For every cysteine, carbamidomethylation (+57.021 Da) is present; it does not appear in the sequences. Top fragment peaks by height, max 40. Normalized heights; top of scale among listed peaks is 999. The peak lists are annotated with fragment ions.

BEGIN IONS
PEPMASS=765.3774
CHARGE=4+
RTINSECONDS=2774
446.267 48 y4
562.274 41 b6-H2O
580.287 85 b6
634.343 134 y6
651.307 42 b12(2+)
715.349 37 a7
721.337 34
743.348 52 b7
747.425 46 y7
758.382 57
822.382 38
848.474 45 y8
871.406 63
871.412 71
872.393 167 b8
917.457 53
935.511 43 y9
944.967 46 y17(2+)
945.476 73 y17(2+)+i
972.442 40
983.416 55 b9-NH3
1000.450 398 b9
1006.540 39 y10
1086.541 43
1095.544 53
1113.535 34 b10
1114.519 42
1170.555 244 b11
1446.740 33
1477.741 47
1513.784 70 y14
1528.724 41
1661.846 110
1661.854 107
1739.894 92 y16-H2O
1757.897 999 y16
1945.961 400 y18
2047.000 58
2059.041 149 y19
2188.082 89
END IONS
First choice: AVNHGTYQ[+0.9840]QIGMPFYDKTASTLSTELGK
Confidence in the match: 60%
Lower-ranked matches: AVNHGTYQQ[+0.9840]IGMPFYDKTASTLSTELGK, 35%
These differ only in where the modification sits.
From protein: T9SS C-terminal target domain-containing protein (D1632_04700, A0A3M7LCL1) | Measured neutral mass: 3057.480 Da

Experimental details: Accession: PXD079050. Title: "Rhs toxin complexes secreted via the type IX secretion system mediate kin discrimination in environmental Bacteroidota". Organism: Chryseobacterium nematophagum. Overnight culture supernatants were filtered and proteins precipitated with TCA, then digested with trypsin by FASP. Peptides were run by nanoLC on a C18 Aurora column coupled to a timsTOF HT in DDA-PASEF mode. Recorded for this sample: material: culture supernatant (secreted proteins); genotype: wild type; time: overnight culture; extract: TCA precipitation. Enzyme: trypsin. Data were collected on timsTOF HT.